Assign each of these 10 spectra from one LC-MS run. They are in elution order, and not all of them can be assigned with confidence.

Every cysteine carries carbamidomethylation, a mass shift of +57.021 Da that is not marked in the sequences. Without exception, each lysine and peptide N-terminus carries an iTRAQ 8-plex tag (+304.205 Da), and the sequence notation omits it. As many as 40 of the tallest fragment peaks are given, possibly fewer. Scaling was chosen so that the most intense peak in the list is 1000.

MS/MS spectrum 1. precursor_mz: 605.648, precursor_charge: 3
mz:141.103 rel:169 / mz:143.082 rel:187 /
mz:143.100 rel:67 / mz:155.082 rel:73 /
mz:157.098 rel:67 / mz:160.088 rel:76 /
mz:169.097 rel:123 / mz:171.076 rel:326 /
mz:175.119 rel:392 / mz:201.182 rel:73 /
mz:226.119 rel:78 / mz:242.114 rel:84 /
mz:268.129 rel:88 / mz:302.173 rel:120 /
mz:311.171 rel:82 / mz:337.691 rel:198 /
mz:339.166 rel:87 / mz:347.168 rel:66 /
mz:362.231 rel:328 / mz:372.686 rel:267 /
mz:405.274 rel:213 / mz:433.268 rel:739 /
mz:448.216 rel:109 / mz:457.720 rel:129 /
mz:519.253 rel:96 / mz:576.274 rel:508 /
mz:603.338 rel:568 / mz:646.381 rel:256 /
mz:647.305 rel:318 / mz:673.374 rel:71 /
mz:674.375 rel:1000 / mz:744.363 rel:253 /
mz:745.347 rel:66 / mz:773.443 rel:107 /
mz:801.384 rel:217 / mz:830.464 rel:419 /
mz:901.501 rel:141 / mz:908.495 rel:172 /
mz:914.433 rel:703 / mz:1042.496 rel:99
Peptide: GAP[Oxidation]GAVGAP[Oxidation]GPAGATGDR (prob. 0.75)
Measured neutral mass: 1813.922 Da
Annotation:
y1	175.12
y3	347.17
y4	448.22
y5	519.25
y6	576.27
y7	647.31
y8	744.36
y8^2	372.69
y9	801.38
y10	914.43
y10^2	457.72
y12	1042.50
b1	362.23
b2	433.27
b4	603.34
b5	674.38
b6	773.44
b7	830.46
b8	901.50
a2	405.27
a5	646.38
PA-CO internal	141.10
P[Oxidation]G-CO internal	143.08
GP internal	155.08
VG internal	157.10
PA internal	169.10
P[Oxidation]G internal	171.08
GPA internal	226.12
AP[Oxidation]G internal	242.11
P[Oxidation]GP internal	268.13
AP[Oxidation]GP internal	339.17

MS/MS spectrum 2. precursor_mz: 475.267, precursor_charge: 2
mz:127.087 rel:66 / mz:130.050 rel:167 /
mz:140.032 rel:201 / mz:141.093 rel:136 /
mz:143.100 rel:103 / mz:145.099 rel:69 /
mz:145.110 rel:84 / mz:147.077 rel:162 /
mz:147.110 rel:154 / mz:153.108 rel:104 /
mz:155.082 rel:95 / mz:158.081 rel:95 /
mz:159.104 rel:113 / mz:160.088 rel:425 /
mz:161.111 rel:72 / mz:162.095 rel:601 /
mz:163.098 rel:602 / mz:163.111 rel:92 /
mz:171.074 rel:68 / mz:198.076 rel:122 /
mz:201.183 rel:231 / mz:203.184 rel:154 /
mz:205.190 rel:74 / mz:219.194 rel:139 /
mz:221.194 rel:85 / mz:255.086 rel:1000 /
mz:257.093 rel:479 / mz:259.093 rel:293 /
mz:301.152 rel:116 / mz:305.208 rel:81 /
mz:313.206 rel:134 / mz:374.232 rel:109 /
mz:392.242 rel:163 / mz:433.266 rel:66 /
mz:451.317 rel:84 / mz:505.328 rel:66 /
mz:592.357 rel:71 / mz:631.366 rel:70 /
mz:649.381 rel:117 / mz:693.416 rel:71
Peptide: SLSGPGQ (prob. 0.60)
Measured neutral mass: 948.519 Da
Annotation:
y1	147.08
y3	301.15
b1	392.24
b2	505.33
b3	592.36
b4	649.38
y1-NH3	130.05
b4-H2O	631.37

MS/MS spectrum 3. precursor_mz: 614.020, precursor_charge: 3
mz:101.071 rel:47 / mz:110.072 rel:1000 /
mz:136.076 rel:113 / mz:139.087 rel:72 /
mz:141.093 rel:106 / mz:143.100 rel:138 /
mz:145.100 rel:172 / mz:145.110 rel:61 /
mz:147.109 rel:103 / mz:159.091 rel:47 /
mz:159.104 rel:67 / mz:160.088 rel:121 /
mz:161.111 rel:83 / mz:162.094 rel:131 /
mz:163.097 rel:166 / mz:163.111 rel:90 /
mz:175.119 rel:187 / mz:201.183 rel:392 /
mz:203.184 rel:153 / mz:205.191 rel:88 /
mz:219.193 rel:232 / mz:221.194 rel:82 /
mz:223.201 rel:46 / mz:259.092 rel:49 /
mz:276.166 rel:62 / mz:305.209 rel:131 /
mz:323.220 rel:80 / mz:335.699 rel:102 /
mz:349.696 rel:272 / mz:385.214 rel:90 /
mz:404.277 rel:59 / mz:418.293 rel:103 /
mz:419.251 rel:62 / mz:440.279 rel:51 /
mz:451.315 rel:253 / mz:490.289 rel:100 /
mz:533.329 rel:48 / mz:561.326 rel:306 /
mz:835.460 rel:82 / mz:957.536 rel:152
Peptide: NAAHALPTTLGALER at M+1 (prob. 0.99)
Modifications: only the fixed ones
Source protein: Procollagen galactosyltransferase 1 (COLGALT1, Q8NBJ5)
Position in protein: 62-76
Measured neutral mass: 1839.038 Da (M+1 peak)
Annotation:
y1	175.12
y9	957.54
b1	419.25
b2	490.29
b3	561.33
b4^2	349.70
b5^2	385.21
a3	533.33
imm. H	110.07
cleaved tag	305.21

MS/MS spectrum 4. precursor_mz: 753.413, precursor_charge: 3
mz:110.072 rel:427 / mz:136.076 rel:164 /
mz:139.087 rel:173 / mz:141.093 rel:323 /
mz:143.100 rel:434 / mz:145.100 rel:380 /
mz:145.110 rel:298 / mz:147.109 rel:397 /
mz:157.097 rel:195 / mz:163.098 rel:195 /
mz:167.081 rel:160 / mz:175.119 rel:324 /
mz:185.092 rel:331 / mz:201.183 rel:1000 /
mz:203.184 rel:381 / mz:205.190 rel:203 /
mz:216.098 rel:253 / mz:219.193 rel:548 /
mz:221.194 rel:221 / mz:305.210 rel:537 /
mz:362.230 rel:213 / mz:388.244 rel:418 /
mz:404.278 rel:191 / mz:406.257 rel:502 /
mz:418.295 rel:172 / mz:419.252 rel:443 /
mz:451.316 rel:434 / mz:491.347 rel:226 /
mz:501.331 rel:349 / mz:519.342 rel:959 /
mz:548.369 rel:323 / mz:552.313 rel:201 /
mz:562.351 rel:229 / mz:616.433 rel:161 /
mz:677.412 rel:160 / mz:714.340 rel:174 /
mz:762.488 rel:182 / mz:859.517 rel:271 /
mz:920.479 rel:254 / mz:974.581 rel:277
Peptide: TLPSGCFNTPSIEKP at M+2 (prob. 0.85)
Modifications: only the fixed ones
Source protein: Laminin subunit gamma-1 (LAMC1, P11047)
Position in protein: 1595-1609
Measured neutral mass: 2257.217 Da (M+2 peak)
Annotation:
y2	548.37
y3	677.41
y6	974.58
b1	406.26
b2	519.34
b6	920.48
y5-H2O	859.52
b2-H2O	501.33
a2	491.35
cleaved tag	305.21

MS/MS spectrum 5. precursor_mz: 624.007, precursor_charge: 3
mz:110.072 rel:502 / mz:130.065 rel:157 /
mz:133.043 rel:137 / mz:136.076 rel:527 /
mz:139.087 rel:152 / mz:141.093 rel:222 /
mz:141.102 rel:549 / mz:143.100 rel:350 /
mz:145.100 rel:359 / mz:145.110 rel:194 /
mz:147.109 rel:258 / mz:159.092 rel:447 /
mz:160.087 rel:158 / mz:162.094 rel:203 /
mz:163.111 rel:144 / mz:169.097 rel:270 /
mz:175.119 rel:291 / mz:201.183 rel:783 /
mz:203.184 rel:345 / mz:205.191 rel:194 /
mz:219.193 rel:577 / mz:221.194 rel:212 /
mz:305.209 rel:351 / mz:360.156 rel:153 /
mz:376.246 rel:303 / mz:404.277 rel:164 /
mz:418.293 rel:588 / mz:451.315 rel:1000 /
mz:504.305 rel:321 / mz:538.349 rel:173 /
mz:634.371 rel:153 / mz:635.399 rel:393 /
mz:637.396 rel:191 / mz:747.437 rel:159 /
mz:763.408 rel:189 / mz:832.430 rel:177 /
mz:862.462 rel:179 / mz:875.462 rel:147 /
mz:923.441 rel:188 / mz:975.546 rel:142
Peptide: AQWANPFDPSK at M+1 (prob. 0.99)
Modifications: only the fixed ones
Source protein: Thyroxine-binding globulin (SERPINA7, P05543)
Position in protein: 208-218
Measured neutral mass: 1868.999 Da (M+1 peak)
Annotation:
y1	451.32
y2	538.35
y3	635.40
b1	376.25
b2	504.31
b5	875.46
PFD internal	360.16
imm. W	159.09
cleaved tag	305.21

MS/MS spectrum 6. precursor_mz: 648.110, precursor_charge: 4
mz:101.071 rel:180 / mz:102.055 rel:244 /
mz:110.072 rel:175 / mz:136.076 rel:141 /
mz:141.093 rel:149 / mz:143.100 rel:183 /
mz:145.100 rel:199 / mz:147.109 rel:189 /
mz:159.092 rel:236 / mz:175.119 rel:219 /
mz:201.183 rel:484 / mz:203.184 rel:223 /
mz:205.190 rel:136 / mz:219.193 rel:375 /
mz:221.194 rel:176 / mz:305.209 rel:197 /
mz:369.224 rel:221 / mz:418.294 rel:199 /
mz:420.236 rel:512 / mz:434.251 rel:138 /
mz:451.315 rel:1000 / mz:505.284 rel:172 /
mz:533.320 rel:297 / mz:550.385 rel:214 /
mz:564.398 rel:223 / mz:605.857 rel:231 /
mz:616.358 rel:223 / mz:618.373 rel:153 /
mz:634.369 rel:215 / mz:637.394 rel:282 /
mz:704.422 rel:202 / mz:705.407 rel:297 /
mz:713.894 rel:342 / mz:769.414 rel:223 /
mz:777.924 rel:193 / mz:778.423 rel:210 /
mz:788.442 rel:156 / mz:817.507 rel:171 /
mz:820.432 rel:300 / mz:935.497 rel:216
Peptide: DLTATEVQSETALLTWRPPR at M+1 (prob. 0.90)
Modifications: only the fixed ones
Source protein: Tenascin (TNC, P24821)
Position in protein: 1892-1911
Measured neutral mass: 2588.411 Da (M+1 peak)
Annotation:
y1	175.12
y3	369.22
y10^2	605.86
y12^2	713.89
y13^2	777.92
b1	420.24
b2	533.32
b3	634.37
b4	705.41
b6	935.50
y13-NH3^2	769.41
b3-H2O	616.36
b5-H2O	788.44
imm. Q	101.07
imm. E	102.06
imm. W	159.09
y13^2 M+1	778.42

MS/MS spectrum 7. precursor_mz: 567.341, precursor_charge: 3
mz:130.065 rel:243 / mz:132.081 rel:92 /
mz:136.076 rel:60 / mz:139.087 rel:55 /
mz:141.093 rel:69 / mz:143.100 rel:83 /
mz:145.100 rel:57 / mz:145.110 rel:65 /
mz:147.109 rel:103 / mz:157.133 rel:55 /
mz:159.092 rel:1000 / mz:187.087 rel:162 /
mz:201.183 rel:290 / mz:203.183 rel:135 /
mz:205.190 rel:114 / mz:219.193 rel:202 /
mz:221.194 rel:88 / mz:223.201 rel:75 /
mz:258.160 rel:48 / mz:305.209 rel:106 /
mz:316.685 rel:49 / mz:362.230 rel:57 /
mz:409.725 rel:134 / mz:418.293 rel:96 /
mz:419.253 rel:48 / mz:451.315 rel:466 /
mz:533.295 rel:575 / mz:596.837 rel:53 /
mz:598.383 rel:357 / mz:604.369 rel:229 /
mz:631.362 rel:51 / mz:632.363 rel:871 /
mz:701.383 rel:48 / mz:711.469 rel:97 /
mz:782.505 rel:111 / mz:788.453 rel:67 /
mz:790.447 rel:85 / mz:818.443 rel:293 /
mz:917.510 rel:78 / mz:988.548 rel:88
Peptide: GGNVWVALFK at M+1 (prob. 0.99)
Modifications: only the fixed ones
Source protein: Collagen alpha-1(VIII) chain (COL8A1, P27658)
Position in protein: 671-680
Measured neutral mass: 1699.001 Da (M+1 peak)
Annotation:
y1	451.32
y2	598.38
y3	711.47
y4	782.51
b1	362.23
b2	419.25
b3	533.30
b4	632.36
b5	818.44
b6	917.51
b7	988.55
a4	604.37
a5	790.45
imm. W	159.09
cleaved tag	305.21

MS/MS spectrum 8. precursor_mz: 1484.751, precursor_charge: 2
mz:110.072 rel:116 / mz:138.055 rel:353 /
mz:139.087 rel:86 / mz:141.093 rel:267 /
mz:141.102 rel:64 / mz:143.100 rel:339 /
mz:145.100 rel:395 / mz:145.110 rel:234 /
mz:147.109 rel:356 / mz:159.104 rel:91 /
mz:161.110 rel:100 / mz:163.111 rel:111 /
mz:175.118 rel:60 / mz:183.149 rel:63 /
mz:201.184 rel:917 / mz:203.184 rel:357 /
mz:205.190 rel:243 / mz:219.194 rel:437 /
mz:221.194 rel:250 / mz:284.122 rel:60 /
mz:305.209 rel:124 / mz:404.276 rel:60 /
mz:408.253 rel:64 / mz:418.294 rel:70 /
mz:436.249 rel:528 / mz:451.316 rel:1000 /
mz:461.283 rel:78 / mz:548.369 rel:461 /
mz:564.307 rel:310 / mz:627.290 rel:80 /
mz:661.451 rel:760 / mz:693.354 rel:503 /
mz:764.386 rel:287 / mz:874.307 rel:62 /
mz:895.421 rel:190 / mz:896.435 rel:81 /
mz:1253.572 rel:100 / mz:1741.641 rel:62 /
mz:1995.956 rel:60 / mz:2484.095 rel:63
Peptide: MQEAMTQEVSDVFSDTTTPIK at M+2 (prob. 0.90)
Modifications: only the fixed ones
Source protein: Vinculin (VCL, P18206)
Position in protein: 587-607
Measured neutral mass: 2967.487 Da (M+2 peak)
Annotation:
y1	451.32
y3	661.45
b1	436.25
b2	564.31
b3	693.35
b4	764.39
b5	895.42
b8	1253.57
a1	408.25
cleaved tag	305.21

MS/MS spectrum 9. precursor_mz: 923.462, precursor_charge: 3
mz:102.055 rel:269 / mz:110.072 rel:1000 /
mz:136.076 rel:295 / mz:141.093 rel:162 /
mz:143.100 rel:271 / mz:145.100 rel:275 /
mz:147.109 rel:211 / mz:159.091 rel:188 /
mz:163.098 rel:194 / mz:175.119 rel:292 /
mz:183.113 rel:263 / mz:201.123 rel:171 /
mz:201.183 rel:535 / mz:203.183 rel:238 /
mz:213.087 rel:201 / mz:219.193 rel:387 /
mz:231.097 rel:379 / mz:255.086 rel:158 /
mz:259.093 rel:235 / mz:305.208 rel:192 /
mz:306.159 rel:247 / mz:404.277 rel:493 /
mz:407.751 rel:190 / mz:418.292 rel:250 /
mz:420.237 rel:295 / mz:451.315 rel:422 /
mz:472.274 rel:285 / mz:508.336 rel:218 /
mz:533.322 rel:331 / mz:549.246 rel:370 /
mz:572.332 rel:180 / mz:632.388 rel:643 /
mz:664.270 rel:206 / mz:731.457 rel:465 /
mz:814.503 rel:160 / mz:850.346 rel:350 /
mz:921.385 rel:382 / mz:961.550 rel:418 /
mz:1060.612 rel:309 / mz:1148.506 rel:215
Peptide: DLVVTEVTEETVNLAWDNEMR at M+1 (prob. 0.99)
Modifications: only the fixed ones
Source protein: Tenascin (TNC, P24821)
Position in protein: 628-648
Measured neutral mass: 2767.364 Da (M+1 peak)
Annotation:
y1	175.12
y2	306.16
y4	549.25
y5	664.27
y6	850.35
y7	921.39
y9	1148.51
b1	420.24
b2	533.32
b3	632.39
b4	731.46
b6	961.55
b7	1060.61
b5-H2O	814.50
imm. E	102.06
imm. W	159.09

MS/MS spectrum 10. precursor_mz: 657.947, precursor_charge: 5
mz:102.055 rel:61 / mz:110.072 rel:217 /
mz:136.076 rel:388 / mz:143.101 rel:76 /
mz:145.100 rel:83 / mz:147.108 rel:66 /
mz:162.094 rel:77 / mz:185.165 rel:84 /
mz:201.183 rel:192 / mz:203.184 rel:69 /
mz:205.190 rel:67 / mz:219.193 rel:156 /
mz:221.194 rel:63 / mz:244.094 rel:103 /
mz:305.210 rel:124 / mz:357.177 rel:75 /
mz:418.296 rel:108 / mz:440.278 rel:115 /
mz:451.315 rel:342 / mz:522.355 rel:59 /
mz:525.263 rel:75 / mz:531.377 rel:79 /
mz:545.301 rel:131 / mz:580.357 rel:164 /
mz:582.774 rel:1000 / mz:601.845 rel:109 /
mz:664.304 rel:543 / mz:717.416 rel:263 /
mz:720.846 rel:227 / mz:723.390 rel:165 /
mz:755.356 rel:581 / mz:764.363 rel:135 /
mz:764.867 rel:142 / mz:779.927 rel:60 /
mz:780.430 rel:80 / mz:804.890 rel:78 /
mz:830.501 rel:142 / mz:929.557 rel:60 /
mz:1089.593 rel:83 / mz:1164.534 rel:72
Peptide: RMPCAEDYLSVVLN[Deamidated]QLCVLHEK at M+2 (prob. 0.65); or RMPCAEDYLSVVLNQ[Deamidated]LCVLHEK at M+2 (prob. 0.20)
Source protein: Albumin (ALB, P02768)
Position in protein: 469-490
Measured neutral mass: 3284.699 Da (M+2 peak)
Annotation (first sequence):
y1	451.32
y2	580.36
y3	717.42
y4	830.50
y5	929.56
y6	1089.59
y6^2	545.30
y7^2	601.85
y9^2	723.39
y10^2	779.93
b6^2	525.26
b7	1164.53
b7^2	582.77
b8^2	664.30
b9^2	720.85
b10^2	764.36
b10-H2O^2	755.36
b11-H2O^2	804.89
N[Deamidated]Q internal	244.09
LN[Deamidated]Q internal	357.18
imm. E	102.06
imm. H	110.07
imm. Y	136.08
cleaved tag	305.21
b10^2 M+1	764.87
y10^2 M+1	780.43

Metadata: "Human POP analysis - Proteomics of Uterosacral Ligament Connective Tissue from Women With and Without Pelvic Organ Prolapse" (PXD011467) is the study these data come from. The sample under study is from Homo sapiens. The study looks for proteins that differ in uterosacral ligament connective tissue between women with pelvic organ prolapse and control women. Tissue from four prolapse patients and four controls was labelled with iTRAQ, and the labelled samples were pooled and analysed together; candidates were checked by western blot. Tissue ground in liquid nitrogen, extracted in SDS/DTT/Tris buffer at 95 °C with sonication, tryptic digestion, iTRAQ labelling, LC-MS/MS on a Q Exactive. Recorded for this sample: material: uterosacral ligament connective tissue. The protease used was trypsin. The data come from Q Exactive.